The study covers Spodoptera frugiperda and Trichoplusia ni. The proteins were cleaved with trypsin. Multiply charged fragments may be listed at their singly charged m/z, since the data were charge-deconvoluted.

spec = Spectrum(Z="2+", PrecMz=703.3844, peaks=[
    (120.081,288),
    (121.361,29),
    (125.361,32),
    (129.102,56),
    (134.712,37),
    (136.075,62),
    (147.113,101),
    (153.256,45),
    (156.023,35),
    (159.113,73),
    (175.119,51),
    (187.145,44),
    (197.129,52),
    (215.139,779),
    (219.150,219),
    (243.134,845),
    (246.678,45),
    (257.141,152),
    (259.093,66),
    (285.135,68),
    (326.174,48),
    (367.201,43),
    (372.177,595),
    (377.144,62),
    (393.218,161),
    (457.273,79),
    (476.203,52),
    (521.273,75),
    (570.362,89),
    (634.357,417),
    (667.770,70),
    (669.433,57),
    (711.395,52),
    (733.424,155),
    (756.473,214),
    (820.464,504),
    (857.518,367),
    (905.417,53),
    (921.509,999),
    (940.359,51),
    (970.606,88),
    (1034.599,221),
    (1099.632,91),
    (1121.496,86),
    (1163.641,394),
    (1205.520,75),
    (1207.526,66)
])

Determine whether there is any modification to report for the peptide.
Yes, list oxidation on M10.

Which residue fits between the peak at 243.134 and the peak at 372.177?
The gap comes to 129.043. The residue that fits is glutamate (E), residue mass 129.043.

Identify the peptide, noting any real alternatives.
LEELTSVLQM[+15.9949]VK
Assignment confidence: confident, 99%

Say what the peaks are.
129.102: y1-H2O | 147.113: y1 | 215.139: a2 | 243.134: b2 | 259.093: internal EE | 372.177: b3 | 393.218: y3 | 521.273: y4 | 570.362: y5-CH4SO | 634.357: y5 | 669.433: y6-CH4SO | 733.424: y6 | 820.464: y7 | 921.509: y8 | 1034.599: y9 | 1099.632: y10-CH4SO | 1163.641: y10

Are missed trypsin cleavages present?
There are none.

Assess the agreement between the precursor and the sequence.
Referenced to the computed m/z of 703.3840, the error is +0.6 ppm.

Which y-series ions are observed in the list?
y1, y3, y4, y5, y6, y7, y8, y9 and y10.